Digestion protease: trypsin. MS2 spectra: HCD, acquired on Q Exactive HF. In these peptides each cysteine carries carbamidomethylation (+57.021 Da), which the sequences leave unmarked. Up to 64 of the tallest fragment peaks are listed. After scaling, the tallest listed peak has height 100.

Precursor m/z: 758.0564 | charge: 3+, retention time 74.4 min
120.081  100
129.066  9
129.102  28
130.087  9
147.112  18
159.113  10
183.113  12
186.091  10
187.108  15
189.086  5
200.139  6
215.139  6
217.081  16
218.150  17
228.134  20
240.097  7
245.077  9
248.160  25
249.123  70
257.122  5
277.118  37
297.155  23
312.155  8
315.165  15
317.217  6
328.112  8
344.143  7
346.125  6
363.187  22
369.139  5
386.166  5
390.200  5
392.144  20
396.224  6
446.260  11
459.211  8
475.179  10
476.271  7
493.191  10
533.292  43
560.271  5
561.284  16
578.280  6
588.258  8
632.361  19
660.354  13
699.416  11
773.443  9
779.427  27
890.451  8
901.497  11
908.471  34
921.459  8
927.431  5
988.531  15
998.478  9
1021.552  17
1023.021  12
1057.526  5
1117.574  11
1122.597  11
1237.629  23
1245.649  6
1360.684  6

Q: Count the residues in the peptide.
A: Number of residues: 22.

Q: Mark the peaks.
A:
- 129.066: b_2
- 129.102: y_1-H2O
- 130.087: y_1-NH3
- 147.112: y_1
- 159.113: y_3 2+
- 200.139: a_3
- 218.150: y_2
- 228.134: b_3
- 297.155: b_4-H2O
- 315.165: b_4
- 317.217: y_3
- 344.143: int. VDE
- 386.166: int. QQE
- 396.224: b_5-H2O
- 446.260: y_4
- 561.284: y_5
- 660.354: y_6
- 773.443: y_7
- 901.497: y_9
- 921.459: y_17-NH3 2+
- 988.531: y_10
- 1023.021: y_19 2+
- 1117.574: y_11
- 1360.684: y_13

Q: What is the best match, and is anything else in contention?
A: {"GAVSVQQELDKESGALVDEVAK": "almost certain, 99%"}

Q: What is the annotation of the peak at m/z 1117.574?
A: The peak at m/z 1117.574 is assigned to y_11, which represents the last 11 residues (ESGALVDEVAK), charge 1+.

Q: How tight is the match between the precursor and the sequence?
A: Against the calculated m/z of 758.0604, the error is -5.3 ppm.

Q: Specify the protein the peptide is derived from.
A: Methionine aminopeptidase 2 (Metap2, M0QW48), residues 47 to 68.

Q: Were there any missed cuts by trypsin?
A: The chain stayed uncut after K11, which makes 1.